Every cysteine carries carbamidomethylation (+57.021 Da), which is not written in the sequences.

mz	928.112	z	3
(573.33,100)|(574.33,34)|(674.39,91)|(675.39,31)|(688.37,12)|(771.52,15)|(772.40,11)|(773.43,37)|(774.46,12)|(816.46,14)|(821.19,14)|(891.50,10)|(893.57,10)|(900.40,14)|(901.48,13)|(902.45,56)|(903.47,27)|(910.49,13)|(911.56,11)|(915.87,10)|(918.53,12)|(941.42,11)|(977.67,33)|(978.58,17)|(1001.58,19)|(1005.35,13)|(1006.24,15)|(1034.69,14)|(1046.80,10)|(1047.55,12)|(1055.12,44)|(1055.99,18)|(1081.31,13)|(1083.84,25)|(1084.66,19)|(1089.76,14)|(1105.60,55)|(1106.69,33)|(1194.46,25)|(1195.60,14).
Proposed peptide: unassigned

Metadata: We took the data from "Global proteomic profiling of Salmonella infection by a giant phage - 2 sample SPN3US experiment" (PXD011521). Peptides were generated by digestion with trypsin. Acquisition instrument: LTQ Orbitrap Velos. MS2 resolution: low (0.5 m/z tolerance).